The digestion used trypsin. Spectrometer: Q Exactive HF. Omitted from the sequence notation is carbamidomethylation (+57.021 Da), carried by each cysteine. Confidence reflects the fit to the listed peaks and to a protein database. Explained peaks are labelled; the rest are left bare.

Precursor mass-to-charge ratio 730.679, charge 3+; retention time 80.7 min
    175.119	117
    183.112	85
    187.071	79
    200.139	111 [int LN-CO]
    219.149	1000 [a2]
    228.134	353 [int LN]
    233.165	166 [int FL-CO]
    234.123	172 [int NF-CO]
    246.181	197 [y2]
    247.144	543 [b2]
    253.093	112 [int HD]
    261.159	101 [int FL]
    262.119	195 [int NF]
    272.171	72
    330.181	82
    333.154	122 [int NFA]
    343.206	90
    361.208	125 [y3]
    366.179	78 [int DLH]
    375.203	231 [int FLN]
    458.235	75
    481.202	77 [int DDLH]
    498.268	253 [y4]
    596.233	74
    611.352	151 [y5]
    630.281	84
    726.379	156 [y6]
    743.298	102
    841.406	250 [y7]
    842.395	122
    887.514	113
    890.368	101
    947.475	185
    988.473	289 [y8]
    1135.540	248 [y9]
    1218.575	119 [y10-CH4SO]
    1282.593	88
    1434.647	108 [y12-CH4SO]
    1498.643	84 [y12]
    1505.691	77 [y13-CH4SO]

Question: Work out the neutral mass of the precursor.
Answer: Neutral mass: 2189.015 Da; formula: (m/z − 1.00728) × 3.

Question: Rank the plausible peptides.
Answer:
1) VFLNFASEM(ox)FFDDLHDVK: almost certain

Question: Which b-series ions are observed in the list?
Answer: b2.